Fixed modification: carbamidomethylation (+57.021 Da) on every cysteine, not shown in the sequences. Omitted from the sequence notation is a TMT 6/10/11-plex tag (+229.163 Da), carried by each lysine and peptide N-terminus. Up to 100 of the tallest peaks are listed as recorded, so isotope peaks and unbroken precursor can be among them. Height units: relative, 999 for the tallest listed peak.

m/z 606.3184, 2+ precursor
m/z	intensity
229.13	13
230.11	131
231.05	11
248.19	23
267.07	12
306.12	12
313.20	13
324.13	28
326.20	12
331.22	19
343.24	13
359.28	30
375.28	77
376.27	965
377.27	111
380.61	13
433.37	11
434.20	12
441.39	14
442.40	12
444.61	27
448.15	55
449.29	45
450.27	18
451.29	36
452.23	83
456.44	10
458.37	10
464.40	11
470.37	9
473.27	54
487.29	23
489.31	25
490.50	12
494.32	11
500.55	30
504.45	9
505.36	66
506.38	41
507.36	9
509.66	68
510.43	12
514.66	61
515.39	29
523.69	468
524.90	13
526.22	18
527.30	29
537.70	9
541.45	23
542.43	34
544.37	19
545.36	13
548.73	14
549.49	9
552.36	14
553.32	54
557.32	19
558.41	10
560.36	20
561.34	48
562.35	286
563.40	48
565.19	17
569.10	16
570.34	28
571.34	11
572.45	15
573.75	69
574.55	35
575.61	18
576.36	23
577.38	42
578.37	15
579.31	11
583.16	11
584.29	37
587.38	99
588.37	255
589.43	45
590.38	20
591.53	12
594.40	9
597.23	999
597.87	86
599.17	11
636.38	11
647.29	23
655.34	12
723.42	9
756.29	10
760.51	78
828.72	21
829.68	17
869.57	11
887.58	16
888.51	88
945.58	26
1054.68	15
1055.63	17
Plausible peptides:
  CVSALQGTF (prob. 99%)
Molecular formula: C50[13C]4H87N12[15N]O16S | Share of listed intensity explained: 24% | Protein: Isoleucine--tRNA ligase (ileS, Q5N1G1) | Protein positions: 946-954 | Stretches of unproven order: C1-V2, T8-F9
What each peak is: p-H2O 2+ at 597.23, b6 at 888.51, y4 at 452.23, b5 at 760.51, y3 at 324.13, b7 at 945.58, b2 at 489.31, b4 at 647.29, b3 at 576.36

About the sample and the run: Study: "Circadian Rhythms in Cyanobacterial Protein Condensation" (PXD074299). The sample was sourced from Synechococcus elongatus PCC 7942 = FACHB-805. Protease used: trypsin. Instrument: Orbitrap Fusion Lumos; fragmentation: CID. Expect fragment mass errors of up to 0.5 m/z.